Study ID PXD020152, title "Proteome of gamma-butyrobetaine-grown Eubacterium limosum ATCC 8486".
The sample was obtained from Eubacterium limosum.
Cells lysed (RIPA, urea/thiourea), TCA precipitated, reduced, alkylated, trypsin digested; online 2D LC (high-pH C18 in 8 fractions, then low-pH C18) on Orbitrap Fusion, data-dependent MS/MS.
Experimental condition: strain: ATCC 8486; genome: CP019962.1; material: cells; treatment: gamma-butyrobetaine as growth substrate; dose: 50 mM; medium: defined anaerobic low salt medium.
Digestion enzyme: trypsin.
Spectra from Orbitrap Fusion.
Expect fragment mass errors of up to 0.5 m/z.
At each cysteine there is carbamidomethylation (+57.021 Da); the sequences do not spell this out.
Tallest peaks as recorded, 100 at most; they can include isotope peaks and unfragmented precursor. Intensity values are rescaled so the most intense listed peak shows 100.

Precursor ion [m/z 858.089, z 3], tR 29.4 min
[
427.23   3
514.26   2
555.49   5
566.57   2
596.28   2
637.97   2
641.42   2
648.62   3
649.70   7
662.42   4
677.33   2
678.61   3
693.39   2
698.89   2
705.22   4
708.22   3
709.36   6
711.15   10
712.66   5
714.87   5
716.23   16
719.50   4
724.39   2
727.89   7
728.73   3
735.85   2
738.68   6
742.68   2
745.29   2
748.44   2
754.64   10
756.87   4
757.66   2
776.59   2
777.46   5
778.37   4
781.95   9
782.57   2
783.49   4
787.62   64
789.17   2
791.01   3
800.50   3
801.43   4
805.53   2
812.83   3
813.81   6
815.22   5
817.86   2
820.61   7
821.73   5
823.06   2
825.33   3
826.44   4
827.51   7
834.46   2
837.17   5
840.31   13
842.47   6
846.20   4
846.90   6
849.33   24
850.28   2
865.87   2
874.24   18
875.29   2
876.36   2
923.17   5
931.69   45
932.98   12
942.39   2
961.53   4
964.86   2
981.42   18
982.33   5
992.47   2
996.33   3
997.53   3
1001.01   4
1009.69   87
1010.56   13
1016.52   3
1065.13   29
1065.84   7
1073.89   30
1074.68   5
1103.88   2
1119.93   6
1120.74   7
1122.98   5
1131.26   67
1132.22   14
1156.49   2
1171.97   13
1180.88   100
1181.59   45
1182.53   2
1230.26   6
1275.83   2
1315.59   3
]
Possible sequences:
- IVVDQGVDNYQDEAGNWIQRPR, fairly confident
Molecular formula: C111H170N34O37; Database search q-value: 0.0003; Species: Eubacterium limosum; Precursor neutral mass: 2571.245 Da; Order not fixed by the main ion series: I1-V2, N9-R22
Fragment annotation: 427.23 b4 | 716.23 y18^3 | 754.64 y19^3 | 787.62 y20^3 | 826.44 b8 | 874.24 y14^2 | 931.69 y15^2 | 981.42 y16^2 | 1009.69 y17^2 | 1073.89 y18^2 | 1131.26 y19^2 | 1171.97 y20-H2O^2 or y20-NH3^2 | 1180.88 y20^2